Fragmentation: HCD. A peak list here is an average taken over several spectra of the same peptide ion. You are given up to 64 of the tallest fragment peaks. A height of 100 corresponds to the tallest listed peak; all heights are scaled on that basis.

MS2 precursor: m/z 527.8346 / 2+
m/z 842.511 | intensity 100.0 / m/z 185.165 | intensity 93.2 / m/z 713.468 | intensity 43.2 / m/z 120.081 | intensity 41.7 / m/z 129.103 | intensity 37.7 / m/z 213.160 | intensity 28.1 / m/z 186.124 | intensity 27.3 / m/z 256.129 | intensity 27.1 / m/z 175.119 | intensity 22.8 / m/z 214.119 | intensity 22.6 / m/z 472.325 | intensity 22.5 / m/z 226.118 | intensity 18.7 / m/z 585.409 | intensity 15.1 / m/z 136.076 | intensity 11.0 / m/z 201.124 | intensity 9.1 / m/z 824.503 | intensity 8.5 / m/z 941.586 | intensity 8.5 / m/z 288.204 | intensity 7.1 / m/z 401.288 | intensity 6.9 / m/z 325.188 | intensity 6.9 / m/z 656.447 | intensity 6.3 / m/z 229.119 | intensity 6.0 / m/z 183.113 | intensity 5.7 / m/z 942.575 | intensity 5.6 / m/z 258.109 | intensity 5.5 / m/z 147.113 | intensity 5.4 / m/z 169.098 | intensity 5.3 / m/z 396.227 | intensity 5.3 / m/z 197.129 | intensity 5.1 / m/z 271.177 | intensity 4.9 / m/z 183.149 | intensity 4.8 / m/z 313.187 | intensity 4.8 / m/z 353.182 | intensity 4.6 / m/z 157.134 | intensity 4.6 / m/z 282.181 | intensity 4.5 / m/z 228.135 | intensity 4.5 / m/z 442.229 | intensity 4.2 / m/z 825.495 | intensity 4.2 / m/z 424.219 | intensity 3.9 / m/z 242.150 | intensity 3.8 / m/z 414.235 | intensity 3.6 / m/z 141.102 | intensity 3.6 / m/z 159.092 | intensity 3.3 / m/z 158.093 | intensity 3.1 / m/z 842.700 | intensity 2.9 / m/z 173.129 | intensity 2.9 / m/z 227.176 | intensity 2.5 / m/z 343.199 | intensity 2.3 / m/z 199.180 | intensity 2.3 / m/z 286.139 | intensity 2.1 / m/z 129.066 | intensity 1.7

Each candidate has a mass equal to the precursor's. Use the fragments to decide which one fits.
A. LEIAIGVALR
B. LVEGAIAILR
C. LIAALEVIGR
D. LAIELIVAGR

LVEGAIAILR, choice B.

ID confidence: confident
Fragment assignments: int. GA at 129.066, y1-NH3 at 158.093, y1 at 175.119, a2 at 185.165, int. IL-CO at 199.180, int. VE-CO at 201.124, b2 at 213.160, int. IL at 227.176, int. VE at 229.119, int. GAI at 242.150, int. EGA at 258.109, y2-NH3 at 271.177, int. VEG at 286.139, y2 at 288.204, int. GAIA at 313.187, y3 at 401.288, y4 at 472.325, y5 at 585.409, y6 at 656.447, y7 at 713.468, y8-H2O at 824.503, y8-H2O 13C at 825.495, y8 at 842.511, y9 at 941.586, y9 13C at 942.575